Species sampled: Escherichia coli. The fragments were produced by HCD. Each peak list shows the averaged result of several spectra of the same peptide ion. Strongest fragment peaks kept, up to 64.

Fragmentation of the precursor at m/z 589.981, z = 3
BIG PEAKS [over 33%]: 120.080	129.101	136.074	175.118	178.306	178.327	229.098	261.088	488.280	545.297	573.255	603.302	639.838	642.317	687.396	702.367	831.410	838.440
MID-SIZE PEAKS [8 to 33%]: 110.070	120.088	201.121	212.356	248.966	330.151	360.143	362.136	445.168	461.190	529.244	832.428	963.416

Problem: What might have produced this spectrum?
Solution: WPGSTLPVVEVDALER
Chance of being right: 0.99

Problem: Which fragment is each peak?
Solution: y1 175.118, y4 488.280, b5 529.244, y5 603.302, b6 642.317, y6 702.367, y7 831.410, b8 838.440

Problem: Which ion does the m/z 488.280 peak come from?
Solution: The peak at m/z 488.280 belongs to y4, i.e. the last 4 residues (ALER), charge 1+.

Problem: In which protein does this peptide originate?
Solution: o-succinylbenzoate synthase (menC, P29208), residues 303 to 318.

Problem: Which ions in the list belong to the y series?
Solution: y1, y4, y5, y6 and y7.

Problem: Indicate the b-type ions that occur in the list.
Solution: b5, b6 and b8.